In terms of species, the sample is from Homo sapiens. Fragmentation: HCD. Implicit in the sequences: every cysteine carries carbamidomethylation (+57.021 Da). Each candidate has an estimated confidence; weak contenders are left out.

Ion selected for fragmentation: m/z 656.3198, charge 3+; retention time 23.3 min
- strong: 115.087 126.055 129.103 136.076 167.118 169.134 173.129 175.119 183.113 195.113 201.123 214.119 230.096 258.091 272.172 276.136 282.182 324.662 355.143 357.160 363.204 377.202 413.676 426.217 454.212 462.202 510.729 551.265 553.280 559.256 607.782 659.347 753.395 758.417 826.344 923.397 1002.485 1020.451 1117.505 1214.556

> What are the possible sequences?
VTVPCPVPPPPPCCHPR
Conf.: 0.99

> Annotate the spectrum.
258.091 PC internal
454.212 VPCP internal
923.397 y7+
826.344 y6+
462.202 y7++
510.729 y8++
1020.451 y8+
183.113 b2-H2O+
1214.556 y10+
230.096 PC-CO internal
551.265 PCPVP internal
559.256 y9++
607.782 y10++
1117.505 y9+
201.123 b2+
282.182 b3-H2O+
195.113 PP internal
753.395 b7+
175.119 y1+
357.160 VPC internal
173.129 a2+
413.676 y6++
355.143 PCP internal
167.118 PP-CO internal
272.172 y2+

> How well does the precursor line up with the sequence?
The m/z calculates to 656.3198, so the error is 0.0 ppm.

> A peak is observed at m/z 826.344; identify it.
At m/z 826.344 the ion is y6+, which denotes the last 6 residues (PCCHPR), charge 1+.